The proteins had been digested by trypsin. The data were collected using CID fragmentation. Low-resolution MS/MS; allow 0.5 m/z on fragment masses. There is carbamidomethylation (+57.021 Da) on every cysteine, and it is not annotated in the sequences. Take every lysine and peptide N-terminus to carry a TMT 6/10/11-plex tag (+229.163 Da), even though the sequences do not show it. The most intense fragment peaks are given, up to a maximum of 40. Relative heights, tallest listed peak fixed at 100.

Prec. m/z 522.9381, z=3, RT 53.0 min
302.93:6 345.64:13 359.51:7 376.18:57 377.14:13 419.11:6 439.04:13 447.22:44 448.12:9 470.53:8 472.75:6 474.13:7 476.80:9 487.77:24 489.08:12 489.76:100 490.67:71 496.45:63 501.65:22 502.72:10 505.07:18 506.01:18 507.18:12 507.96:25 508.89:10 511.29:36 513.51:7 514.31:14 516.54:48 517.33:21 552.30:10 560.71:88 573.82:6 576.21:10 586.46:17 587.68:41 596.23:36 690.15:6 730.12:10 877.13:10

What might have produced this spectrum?
CPENFNEAK (0.99)

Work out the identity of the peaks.
- y4^2, 345.64
- y1, 376.18
- y1 isotope, 377.14
- y5^2, 419.11
- b5^2, 439.04
- y2, 447.22
- y2 isotope, 448.12
- b6^2, 496.45
- b7^2, 560.71
- y3, 576.21
- b8^2, 596.23
- y4, 690.15
- b4, 730.12
- b5, 877.13

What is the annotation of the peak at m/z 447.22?
At m/z 447.22: y2, corresponding to the last 2 residues (AK), charge 1+.